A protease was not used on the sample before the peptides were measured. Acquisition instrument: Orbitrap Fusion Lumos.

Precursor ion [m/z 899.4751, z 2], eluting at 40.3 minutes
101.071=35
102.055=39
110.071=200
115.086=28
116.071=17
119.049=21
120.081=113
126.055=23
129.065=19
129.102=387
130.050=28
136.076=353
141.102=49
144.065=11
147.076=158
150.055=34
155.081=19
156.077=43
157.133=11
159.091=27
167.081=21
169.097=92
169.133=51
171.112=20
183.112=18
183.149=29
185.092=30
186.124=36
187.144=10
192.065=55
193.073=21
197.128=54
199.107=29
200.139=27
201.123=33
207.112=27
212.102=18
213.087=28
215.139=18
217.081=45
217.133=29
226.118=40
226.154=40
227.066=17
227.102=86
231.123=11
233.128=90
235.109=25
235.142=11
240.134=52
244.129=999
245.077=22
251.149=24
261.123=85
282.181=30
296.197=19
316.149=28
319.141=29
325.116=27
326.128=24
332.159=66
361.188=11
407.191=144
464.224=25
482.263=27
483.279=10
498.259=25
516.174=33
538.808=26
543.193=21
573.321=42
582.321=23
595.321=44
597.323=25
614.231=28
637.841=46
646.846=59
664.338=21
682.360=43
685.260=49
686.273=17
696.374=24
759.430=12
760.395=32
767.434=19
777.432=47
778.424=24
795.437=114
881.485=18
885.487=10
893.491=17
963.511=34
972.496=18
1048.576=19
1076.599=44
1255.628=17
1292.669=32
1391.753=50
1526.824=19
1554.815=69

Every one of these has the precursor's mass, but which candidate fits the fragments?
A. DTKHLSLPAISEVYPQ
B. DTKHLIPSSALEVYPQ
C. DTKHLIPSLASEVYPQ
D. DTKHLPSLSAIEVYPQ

A
Ion types: b and y; matched: 17 for A, 11 for B, 13 for C and 11 for D.

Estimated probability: 99%
Labelled peaks: 101.071 (imm Q) | 102.055 (imm E) | 110.071 (imm H) | 129.065 (y1-18) | 130.050 (y1-17) | 136.076 (imm Y) | 141.102 (int(PA-28)) | 147.076 (y1) | 169.097 (int(PA)) | 183.112 (int(LS-18)) | 201.123 (int(LS)) | 217.081 (b2) | 226.118 (y2-18) | 227.102 (y2-17) | 233.128 (int(YP-28)) | 244.129 (y2) | 251.149 (int(HL)) | 261.123 (int(YP)) | 282.181 (int(LPA)) | 316.149 (int(SEV)) | 407.191 (y3) | 464.224 (b4-18) | 482.263 (b9^2) | 498.259 (int(PAISE)) | 538.808 (b10^2) | 573.321 (b11-18^2) | 582.321 (b11^2) | 595.321 (b5) | 597.323 (int(PAISEV)) | 637.841 (b12-18^2) | 646.846 (b12^2) | 664.338 (b6-18) | 682.360 (b6) | 696.374 (b13^2) | 777.432 (b7-18) | 795.437 (b7) | 963.511 (b9) | 1076.599 (b10) | 1292.669 (b12) | 1391.753 (b13) | 1526.824 (a14) | 1554.815 (b14)